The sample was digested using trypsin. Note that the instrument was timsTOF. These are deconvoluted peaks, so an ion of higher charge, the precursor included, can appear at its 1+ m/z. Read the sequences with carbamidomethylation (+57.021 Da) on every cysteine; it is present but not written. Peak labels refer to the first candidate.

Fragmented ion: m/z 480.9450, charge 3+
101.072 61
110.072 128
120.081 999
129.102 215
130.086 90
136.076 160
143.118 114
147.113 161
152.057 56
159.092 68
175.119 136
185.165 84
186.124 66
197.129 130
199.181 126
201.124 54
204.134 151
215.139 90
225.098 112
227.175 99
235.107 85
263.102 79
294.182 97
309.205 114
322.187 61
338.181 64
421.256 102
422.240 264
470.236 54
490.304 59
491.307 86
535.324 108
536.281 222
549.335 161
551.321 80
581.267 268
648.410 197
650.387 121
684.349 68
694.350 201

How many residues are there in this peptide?
The peptide is 13 residues long.

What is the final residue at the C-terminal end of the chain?
Lysine [K].

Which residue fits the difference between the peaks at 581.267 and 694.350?
The spacing of 113.083 matches leucine or isoleucine (L/I), whose residue mass is 113.084.

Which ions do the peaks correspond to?
| m/z | ion |
|---|---|
| 147.11 | y1 |
| 204.13 | y2 |
| 422.24 | y4 |
| 535.32 | y5 |
| 648.41 | y6 |
| 225.10 | b2 |
| 338.18 | b3 |
| 581.27 | b5 |
| 694.35 | b6 |
| 129.10 | y1-H2O |
| 130.09 | y1-NH3 |
| 186.12 | y2-H2O |
| 199.18 | int(LI-CO) |
| 227.18 | int(LI) |
| 101.07 | imm. Q |
| 110.07 | imm. H |
| 120.08 | imm. F |

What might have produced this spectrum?
1. SHIDQLVLIFAGK (confidence 0.99)